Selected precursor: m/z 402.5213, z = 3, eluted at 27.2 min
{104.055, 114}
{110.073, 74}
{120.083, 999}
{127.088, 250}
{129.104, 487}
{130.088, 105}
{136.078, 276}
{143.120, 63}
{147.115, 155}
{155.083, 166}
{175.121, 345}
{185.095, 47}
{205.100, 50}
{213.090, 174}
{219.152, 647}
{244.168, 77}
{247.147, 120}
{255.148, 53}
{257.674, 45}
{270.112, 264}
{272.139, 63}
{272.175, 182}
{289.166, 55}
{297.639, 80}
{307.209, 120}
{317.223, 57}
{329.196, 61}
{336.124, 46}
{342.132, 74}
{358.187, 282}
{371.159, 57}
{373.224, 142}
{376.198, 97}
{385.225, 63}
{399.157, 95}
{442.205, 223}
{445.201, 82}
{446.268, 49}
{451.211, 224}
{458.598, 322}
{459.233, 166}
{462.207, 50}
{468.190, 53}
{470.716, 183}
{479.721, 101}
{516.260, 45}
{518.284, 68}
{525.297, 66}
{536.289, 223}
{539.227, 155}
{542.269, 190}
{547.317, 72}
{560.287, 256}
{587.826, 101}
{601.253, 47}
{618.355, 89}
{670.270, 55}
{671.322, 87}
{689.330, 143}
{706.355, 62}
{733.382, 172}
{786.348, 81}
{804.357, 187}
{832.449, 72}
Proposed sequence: TNHDAMYTPR, probability 99%
Modified residues: none; Share of listed intensity explained: 18%; Bonds covered: 6 of 9; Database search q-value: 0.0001; Order not fixed by the main ion series: T1-D4
Assigned peaks: 104.055 = Imm-M; 110.073 = Imm-H; 136.078 = Imm-Y; 175.121 = y1; 255.148 = y2-NH3; 272.175 = y2; 373.224 = y3; 468.190 = b4; 518.284 = y4-H2O; 536.289 = y4; 539.227 = b5; 670.270 = b6

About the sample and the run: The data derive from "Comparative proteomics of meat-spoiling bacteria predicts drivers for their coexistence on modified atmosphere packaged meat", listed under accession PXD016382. Sample details: material: bacterial cells; medium: meat simulation medium; time: exponential growth phase. Enzymatic digestion was performed using trypsin. Tandem mass spectra were obtained on Q Exactive HF-X by means of HCD fragmentation.